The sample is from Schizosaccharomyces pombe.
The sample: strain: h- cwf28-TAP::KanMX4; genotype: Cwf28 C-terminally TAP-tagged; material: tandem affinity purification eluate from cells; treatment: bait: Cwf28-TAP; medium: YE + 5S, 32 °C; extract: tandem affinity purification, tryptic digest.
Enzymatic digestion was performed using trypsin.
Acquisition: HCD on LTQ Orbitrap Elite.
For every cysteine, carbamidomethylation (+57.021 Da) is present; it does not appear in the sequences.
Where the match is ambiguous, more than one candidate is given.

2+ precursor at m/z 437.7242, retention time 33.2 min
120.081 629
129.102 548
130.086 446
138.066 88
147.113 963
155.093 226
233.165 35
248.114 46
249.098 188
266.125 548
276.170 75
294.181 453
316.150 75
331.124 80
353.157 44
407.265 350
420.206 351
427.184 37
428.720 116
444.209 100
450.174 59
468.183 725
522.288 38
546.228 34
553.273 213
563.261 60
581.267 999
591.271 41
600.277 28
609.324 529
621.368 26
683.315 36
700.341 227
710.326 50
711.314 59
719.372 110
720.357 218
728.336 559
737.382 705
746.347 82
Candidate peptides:
  HQSDLFK (prob. 0.99)
Monoisotopic mass: 873.4345 Da; Cleavages seen: 6 of 6; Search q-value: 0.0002; From protein: Large ribosomal subunit protein eL32B (rpl3201, O42935); Position in protein: 17-23; Taxon: Schizosaccharomyces pombe; Residues whose order the peaks leave open: none
Assignments: 581.27 b5, 147.11 y1, 468.18 b4, 737.38 y6, 120.08 Imm-F, 728.34 b6, 129.10 y1-H2O, 266.13 b2, 609.32 y5, 294.18 y2, 130.09 y1-NH3, 407.27 y3, 700.34 a6, 720.36 y6-NH3, 553.27 a5, 249.10 b2-NH3, 428.72 p-H2O++, 719.37 y6-H2O, 444.21 internal-QSDL, 331.12 internal-QSD, 316.15 internal-SDL, 276.17 y2-H2O, 563.26 b5-H2O, 711.31 b6-NH3, 450.17 b4-H2O, 710.33 b6-H2O, 248.11 b2-H2O, 353.16 b3, 522.29 y4